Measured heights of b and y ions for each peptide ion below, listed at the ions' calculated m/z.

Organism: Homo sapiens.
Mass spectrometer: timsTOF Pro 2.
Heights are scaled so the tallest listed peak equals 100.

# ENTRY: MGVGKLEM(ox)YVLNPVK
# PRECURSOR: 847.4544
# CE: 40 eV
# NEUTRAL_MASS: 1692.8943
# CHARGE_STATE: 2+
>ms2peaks
x=246.1812 y=100 y(2)
x=288.1376 y=70 b(3)
x=343.2340 y=83 y(3)
x=457.2769 y=40 y(4)
x=473.2541 y=58 b(5)
x=570.3610 y=77 y(5)
x=586.3381 y=66 b(6)
x=669.4294 y=46 y(6)
x=715.3807 y=60 b(7)
x=832.4927 y=68 y(7)
x=862.4161 y=48 b(8)
x=979.5281 y=48 y(8)
x=1025.4795 y=11 b(9)
x=1108.5707 y=29 y(9)
x=1237.6320 y=69 b(11)
x=1351.6748 y=59 b(12)

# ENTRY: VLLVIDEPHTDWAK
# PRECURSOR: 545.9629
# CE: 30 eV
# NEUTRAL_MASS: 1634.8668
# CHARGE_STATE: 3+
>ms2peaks
x=213.1598 y=8 b(2)
x=326.2438 y=17 b(3)
x=379.1850 y=17 y(6)^2+
x=404.2292 y=12 y(3)
x=425.3122 y=10 b(4)
x=427.7114 y=24 y(7)^2+
x=492.2327 y=8 y(8)^2+
x=519.2562 y=10 y(4)
x=549.7462 y=19 y(9)^2+
x=606.2882 y=100 y(10)^2+
x=620.3038 y=20 y(5)
x=655.8224 y=36 y(11)^2+
x=712.3644 y=22 y(12)^2+
x=745.3879 y=4 b(13)^2+
x=757.3628 y=23 y(6)
x=768.9065 y=11 y(13)^2+
x=854.4155 y=80 y(7)
x=983.4581 y=2 y(8)
x=1098.4851 y=21 y(9)
x=1211.5691 y=12 y(10)
x=1310.6376 y=10 y(11)
x=1423.7216 y=7 y(12)

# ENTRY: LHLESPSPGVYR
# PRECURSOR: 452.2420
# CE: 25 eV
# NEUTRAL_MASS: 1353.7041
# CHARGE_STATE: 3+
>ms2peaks
x=251.1503 y=61 b(2)
x=296.1661 y=62 y(5)^2+
x=339.1845 y=85 b(6)^2+
x=364.2343 y=34 b(3)
x=382.7005 y=49 b(7)^2+
x=493.2769 y=48 b(4)
x=494.2722 y=100 y(4)
x=580.3090 y=71 b(5)
x=591.3250 y=67 y(5)
x=678.3569 y=42 y(6)
x=764.3937 y=43 b(7)
x=775.4097 y=39 y(7)

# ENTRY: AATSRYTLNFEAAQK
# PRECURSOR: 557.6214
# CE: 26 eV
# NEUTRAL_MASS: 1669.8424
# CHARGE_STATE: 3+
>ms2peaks
x=275.1714 y=17 y(2)
x=376.1903 y=34 b(7)^2+
x=404.2034 y=26 y(7)^2+
x=417.2456 y=57 y(4)
x=460.7455 y=37 y(8)^2+
x=511.2693 y=38 y(9)^2+
x=546.2882 y=33 y(5)
x=563.2880 y=27 b(10)^2+
x=663.3279 y=12 b(12)^2+
x=670.8515 y=35 y(11)^2+
x=693.3566 y=48 y(6)
x=714.3675 y=31 y(12)^2+
x=751.3734 y=100 b(7)
x=764.8914 y=83 y(13)^2+
x=800.4099 y=24 y(14)^2+
x=807.3995 y=57 y(7)
x=864.4574 y=33 b(8)
x=920.4836 y=11 y(8)
x=978.5003 y=28 b(9)
x=1254.6113 y=6 b(11)

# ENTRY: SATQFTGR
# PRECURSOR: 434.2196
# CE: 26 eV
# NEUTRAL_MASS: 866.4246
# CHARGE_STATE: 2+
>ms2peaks
x=232.1404 y=31 y(2)
x=260.1241 y=16 b(3)
x=333.1881 y=45 y(3)
x=388.1827 y=14 b(4)
x=480.2565 y=59 y(4)
x=535.2511 y=10 b(5)
x=608.3151 y=100 y(5)
x=636.2988 y=14 b(6)
x=693.3203 y=10 b(7)
x=709.3628 y=99 y(6)
x=780.3999 y=13 y(7)